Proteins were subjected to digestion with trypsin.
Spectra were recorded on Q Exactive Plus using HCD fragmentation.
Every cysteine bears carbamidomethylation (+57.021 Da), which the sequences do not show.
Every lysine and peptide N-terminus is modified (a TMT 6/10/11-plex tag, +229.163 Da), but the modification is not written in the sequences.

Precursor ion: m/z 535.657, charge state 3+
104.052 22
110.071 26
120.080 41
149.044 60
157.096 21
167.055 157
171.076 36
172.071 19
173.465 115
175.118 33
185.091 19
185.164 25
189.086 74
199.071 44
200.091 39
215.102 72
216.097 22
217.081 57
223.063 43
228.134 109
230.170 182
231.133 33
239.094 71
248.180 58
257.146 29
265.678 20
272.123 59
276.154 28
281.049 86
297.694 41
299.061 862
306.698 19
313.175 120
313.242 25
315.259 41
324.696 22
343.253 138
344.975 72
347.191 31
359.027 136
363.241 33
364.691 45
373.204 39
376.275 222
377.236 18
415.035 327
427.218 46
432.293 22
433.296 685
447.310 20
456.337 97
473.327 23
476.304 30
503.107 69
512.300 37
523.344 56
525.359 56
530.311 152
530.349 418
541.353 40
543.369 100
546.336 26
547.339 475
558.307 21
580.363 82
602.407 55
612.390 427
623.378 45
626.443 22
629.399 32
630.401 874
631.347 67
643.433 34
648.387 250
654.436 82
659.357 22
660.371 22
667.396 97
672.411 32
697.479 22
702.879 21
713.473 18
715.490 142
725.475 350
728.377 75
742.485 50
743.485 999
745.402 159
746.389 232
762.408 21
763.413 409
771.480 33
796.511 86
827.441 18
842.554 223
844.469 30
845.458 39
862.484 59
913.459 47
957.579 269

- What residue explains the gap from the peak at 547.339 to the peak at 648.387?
  The gap is 101.048, which matches threonine (T), residue mass 101.048.

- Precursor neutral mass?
  1603.949 Da; that is (m/z − 1.00728) times 3.

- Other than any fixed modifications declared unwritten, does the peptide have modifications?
  No modifications to list.

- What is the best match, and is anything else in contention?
  ILSSLVDTNGK - almost certain

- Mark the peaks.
  b5 743.49
b4 630.40
y2 433.30
y3 547.34
b4-H2O 612.39
y5 763.41
b5-H2O 725.48
b7 957.58
y4 648.39
y5-NH3 746.39
b6 842.55
y1 376.28
whole tag 230.17
y5-H2O 745.40
y3-NH3 530.31
a5 715.49
b1 343.25
b3 543.37
b2 456.34
int DT-CO 189.09
int VD 215.10
y6 862.48
int DT 217.08
b3-H2O 525.36
a4 602.41
int DT-H2O 199.07
a1 315.26
y6-NH3 845.46
y5-H2O++ 373.20
y6-H2O 844.47
y4++ 324.70
int TN 216.10
int NG 172.07

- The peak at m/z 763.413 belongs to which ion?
  At m/z 763.413: y5, corresponding to the last 5 residues (DTNGK), charge 1+.